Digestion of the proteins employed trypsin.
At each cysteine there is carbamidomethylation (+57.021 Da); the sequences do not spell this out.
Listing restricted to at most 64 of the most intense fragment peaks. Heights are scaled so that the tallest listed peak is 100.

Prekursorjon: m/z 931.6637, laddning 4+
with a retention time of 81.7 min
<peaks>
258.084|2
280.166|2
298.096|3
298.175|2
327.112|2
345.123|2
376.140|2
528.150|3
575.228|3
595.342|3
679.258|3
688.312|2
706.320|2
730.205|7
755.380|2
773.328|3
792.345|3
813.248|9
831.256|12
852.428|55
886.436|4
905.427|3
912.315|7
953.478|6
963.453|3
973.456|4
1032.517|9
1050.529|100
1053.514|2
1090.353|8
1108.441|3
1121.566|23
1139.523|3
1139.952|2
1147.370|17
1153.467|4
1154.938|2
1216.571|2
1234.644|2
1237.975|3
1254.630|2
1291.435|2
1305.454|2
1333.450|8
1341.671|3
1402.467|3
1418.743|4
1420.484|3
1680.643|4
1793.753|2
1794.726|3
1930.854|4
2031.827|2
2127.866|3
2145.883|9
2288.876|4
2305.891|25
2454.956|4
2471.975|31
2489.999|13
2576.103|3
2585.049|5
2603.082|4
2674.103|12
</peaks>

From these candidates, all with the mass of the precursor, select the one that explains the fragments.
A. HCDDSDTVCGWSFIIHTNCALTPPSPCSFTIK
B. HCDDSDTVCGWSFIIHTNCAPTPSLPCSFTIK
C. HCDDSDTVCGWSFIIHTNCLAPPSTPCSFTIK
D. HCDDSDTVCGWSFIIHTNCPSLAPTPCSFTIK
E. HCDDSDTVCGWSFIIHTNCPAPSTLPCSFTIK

The peptide is HCDDSDTVCGWSFIIHTNCPSLAPTPCSFTIK (D). For the b and y ions, the match counts are 20 for A, 19 for B, 21 for C, 26 for D and 19 for E.

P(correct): 99%
Peak labels: 595.342 = y5 | 298.175 = y5++ | 755.380 = y6 | 852.428 = y7 | 953.478 = y8 | 1050.529 = y9 | 1121.566 = y10 | 1234.644 = y11 | 1418.743 = y13 | 298.096 = b2 | 528.150 = b4 | 730.205 = b6 | 831.256 = b7 | 1090.353 = b9 | 1147.370 = b10 | 1333.450 = b11 | 1420.484 = b12 | 1680.643 = b14 | 1793.753 = b15 | 2031.827 = b17 | 2145.883 = b18 | 2305.891 = b19 | 1153.467 = b19++ | 2489.999 = b21 | 2603.082 = b22 | 2674.103 = b23 | 1032.517 = y9-H2O | 813.248 = b7-H2O | 912.315 = b8-H2O | 1402.467 = b12-H2O | 2127.866 = b18-H2O | 2288.876 = b19-NH3 | 2471.975 = b21-H2O | 2585.049 = b22-H2O | 1305.454 = a11 | 327.112 = CPS-H2O internal | 345.123 = CPS internal | 706.320 = PCSFTI internal